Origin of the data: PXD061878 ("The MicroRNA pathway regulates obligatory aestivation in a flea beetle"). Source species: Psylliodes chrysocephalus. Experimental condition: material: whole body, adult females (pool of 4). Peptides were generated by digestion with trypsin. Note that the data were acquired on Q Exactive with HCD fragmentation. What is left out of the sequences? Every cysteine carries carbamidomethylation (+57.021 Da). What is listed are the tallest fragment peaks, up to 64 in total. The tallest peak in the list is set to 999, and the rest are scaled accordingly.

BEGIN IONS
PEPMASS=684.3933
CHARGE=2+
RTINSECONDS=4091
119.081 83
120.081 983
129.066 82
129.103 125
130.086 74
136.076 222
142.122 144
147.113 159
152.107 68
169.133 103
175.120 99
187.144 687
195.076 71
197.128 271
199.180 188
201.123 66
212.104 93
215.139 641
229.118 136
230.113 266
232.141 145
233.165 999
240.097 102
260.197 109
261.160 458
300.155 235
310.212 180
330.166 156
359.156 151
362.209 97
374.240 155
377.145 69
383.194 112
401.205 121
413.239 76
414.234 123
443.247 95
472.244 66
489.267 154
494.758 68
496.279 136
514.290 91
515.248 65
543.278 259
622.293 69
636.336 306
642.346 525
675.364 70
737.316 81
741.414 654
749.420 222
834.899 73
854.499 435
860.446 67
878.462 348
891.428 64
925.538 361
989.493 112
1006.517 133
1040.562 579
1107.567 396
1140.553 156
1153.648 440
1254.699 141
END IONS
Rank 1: LTLDALVVEN[-17.0265]GLK, moderate, 75%
Measured neutral mass: 1366.772 Da
Fragment ions: 187.144 (a2), 741.414 (y7), 215.139 (b2), 1040.562 (y10), 642.346 (y6), 1153.648 (y11), 854.499 (y8), 925.538 (y9), 197.128 (b2-H2O), 543.278 (y5), 300.155 (internal-LDA), 310.212 (b3-H2O), 147.113 (y1), 330.166 (internal-TLD), 1254.699 (y12), 229.118 (internal-LD), 496.279 (b5-H2O), 129.103 (y1-H2O), 414.234 (y4), 401.205 (internal-TLDA), 260.197 (y2), 362.209 (y7-H2O++), 443.247 (b4), 514.290 (b5), 413.239 (internal-LDAL), 130.086 (y1-NH3), 201.123 (internal-LD-CO)